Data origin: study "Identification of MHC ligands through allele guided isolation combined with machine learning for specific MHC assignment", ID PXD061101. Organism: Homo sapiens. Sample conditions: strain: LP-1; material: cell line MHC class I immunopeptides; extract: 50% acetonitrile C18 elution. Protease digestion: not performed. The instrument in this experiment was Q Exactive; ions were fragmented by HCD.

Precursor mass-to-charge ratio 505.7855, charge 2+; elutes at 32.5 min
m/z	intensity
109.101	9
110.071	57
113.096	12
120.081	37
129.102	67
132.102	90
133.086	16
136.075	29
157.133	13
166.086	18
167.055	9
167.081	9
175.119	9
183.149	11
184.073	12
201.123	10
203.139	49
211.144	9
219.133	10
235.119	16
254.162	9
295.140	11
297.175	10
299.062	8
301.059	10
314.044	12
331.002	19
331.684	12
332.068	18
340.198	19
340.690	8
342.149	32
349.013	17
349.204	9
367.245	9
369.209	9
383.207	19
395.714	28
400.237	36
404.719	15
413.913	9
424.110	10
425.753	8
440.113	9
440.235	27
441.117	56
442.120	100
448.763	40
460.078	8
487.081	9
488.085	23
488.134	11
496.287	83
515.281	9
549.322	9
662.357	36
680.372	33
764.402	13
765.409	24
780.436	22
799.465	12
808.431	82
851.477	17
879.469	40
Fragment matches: 132.102 (y1), 203.139 (y2), 515.281 (y5), 254.162 (b2), 367.245 (b3), 496.287 (b4), 297.175 (b5++), 680.372 (b6), 340.690 (b6++), 808.431 (b7), 404.719 (b7++), 879.469 (b8), 440.235 (b8++), 662.357 (b6-H2O), 331.684 (b6-H2O++), 395.714 (b7-H2O++), 780.436 (a7), 851.477 (a8)
Proposed sequence: RPLEPSQAL (very strong)
Modifications: none
Bonds covered: 7 of 8
Protein's organism: Homo sapiens